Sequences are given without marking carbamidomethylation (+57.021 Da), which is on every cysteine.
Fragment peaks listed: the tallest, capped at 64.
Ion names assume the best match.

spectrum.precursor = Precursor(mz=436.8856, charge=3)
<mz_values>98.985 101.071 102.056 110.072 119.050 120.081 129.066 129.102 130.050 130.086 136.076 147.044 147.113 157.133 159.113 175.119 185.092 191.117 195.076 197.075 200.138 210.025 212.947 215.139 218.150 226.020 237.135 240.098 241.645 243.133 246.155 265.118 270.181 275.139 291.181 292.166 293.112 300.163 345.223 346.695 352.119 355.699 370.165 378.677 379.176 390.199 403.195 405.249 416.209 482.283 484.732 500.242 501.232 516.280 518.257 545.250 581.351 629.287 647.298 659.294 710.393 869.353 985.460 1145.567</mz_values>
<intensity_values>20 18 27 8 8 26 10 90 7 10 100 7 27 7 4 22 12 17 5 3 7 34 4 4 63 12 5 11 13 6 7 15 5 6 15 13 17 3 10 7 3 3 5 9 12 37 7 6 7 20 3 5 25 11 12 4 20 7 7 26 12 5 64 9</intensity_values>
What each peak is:
ion	m/z
y1	147.113
y2	218.150
y4	390.199
y5	518.257
y6	647.298
b2	292.166
b3	405.249
y1-H2O	129.102
y1-NH3	130.086
y2-H2O	200.138
y5-H2O	500.242
y5-NH3	501.232
y6-H2O	629.287
y7-H2O^2	379.176
b2-NH3	275.139
b4-H2O	516.280
immonium Q	101.071
immonium E	102.056
immonium Y	136.076
Interpretation: YKIEQEQGDAK - very strong
Mods: none; Molecular formula: C56H89N15O21; Theoretical neutral mass: 1307.6357 Da; Cleavages seen: 7 of 10; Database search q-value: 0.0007; Organism: Flavobacterium johnsoniae; Observed mass: 1307.635 Da

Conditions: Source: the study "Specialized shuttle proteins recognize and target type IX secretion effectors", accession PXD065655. The material is from Flavobacterium johnsoniae. The sample: strain: CJ1827 (streptomycin-resistant derivative of ATCC 17061); material: cell lysate; medium: Casitone Yeast Extract (CYE); extract: anti-GFP co-immunoprecipitation after DSSO cross-linking. Enzyme: trypsin. Instrument = Q Exactive Plus. Where isotope peaks gave a fragment's charge, it was converted to its singly charged m/z.